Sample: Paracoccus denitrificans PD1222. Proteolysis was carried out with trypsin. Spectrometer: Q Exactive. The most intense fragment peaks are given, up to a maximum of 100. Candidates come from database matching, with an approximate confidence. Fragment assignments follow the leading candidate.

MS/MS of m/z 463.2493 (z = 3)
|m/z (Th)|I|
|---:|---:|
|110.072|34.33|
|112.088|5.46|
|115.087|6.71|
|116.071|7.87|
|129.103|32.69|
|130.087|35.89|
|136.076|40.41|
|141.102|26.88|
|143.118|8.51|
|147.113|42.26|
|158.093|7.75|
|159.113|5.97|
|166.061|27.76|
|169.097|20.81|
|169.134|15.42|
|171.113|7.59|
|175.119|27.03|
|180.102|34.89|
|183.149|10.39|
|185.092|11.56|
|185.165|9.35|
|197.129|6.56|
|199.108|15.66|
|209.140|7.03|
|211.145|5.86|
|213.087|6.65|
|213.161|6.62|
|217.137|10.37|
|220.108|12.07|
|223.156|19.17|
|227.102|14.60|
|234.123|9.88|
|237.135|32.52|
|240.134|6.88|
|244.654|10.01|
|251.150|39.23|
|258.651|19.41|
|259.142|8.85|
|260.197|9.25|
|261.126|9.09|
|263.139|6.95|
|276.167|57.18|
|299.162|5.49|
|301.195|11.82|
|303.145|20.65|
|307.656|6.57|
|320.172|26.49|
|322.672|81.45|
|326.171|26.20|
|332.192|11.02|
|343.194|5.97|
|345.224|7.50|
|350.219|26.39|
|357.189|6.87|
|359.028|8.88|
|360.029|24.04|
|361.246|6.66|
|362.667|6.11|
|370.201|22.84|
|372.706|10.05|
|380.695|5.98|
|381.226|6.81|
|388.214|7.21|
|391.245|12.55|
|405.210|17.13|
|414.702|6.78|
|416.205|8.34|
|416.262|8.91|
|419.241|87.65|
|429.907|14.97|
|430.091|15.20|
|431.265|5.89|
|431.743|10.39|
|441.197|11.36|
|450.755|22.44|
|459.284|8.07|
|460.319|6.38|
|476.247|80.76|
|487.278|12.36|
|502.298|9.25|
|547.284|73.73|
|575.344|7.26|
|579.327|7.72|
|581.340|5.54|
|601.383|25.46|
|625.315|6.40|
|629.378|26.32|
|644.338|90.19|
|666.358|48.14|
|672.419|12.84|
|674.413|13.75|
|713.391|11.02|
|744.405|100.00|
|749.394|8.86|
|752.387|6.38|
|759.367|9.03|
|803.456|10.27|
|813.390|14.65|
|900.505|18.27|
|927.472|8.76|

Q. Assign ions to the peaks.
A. 112.09 = immonium R-NH3 | 136.08 = immonium Y | 141.10 = PA-CO internal | 158.09 = y1-NH3 | 169.10 = PA internal | 169.13 = VP-CO internal | 175.12 = y1 | 183.15 = PI-CO internal | 185.09 = DP-CO internal | 197.13 = VP internal | 211.15 = PI internal | 213.09 = DP internal | 240.13 = PAA internal | 258.65 = b4(2+) | 259.14 = y2-NH3 | 276.17 = y2 | 303.15 = b2-NH3 | 320.17 = b2 | 322.67 = y6(2+) | 326.17 = PID internal | 372.71 = b6(2+) | 391.25 = a3 | 405.21 = y3 | 419.24 = b3 | 476.25 = y4 | 547.28 = y5 | 601.38 = a5 | 629.38 = b5 | 644.34 = y6 | 744.41 = b6 | 759.37 = y7

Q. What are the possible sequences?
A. YRVPIDPAAETR
Probability correct: 99%
Likely also present: VHLHPEVDVTIK (3+), giving 147.11 = y1 | 237.14 = b2 | 260.20 = y2 | 350.22 = b3 | 361.25 = y3 | 487.28 = b4 | 575.34 = y5 | 674.41 = y6 | 803.46 = y7 | 900.51 = y8 | 927.47 = b8